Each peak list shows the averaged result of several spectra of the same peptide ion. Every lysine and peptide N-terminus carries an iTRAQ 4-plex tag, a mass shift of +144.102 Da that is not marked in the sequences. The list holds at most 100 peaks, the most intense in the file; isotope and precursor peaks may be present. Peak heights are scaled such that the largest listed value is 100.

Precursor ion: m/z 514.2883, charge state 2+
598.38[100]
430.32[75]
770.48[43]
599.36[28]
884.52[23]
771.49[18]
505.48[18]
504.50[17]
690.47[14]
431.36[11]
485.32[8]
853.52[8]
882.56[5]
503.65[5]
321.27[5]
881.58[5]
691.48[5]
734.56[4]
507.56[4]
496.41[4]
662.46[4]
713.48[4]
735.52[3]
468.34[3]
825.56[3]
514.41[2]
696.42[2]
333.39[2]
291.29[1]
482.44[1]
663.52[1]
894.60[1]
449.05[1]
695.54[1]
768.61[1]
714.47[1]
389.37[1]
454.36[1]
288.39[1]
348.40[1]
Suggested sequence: LGDLFYR
Chance of being right: 99%
PTMs: only the fixed ones | Theoretical neutral mass: 1026.5620 Da | Intensity explained: 80% | Bonds covered: 6 of 6 | Taxon: Arabidopsis thaliana | Order not fixed by the main ion series: none
Interpreted peaks: 321.27 y(2)-NH3; 430.32 b(3); 431.36 b(3) 13C; 468.34 y(3)-NH3; 485.32 y(3); 505.48 p-H2O 2+; 598.38 y(4); 599.36 y(4) 13C; 662.46 a(5); 690.47 b(5); 691.48 b(5) 13C; 713.48 y(5); 714.47 y(5) 13C; 770.48 y(6); 771.49 y(6) 13C; 825.56 a(6); 853.52 b(6)

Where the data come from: This one is from Arabidopsis thaliana. For these spectra the fragmentation method was CID. Fragment masses are of low resolution, good to about 0.5 m/z.